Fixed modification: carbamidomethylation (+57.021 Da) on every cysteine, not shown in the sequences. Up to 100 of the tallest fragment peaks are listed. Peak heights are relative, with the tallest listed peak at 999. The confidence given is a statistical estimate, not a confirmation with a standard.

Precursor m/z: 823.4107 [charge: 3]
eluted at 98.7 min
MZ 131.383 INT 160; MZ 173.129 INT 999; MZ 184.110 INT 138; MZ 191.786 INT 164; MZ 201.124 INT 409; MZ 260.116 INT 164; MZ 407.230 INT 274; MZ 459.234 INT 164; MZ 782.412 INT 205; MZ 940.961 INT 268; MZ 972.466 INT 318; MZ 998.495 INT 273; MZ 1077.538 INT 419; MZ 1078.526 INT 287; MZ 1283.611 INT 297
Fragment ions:
407.23 y3
782.41 y6
998.50 y8
1283.61 y11
972.47 y17^2
1077.54 y19^2
201.12 b2
173.13 a2
Sequence: SINPLGGFVHYGEVTN(+0.98)DFIM(+15.99)LK (90%)
Calculated mass: 2467.2093 Da | Intensity explained: 70% | Bond coverage: 7 of 21 | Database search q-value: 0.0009 | From protein: Large ribosomal subunit protein uL3 (Rpl3, P21531) | Taxon: Rattus norvegicus | Precursor neutral mass: 2467.210 Da | Residues whose order the peaks leave open: S1-I2, P4-L5, G6-Y11, G12-V14, T15-N16, D17-I19, M20-K22

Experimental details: The material is from Rattus norvegicus. Proteins were digested with trypsin. How were the spectra acquired? On Orbitrap Exploris 480, using HCD.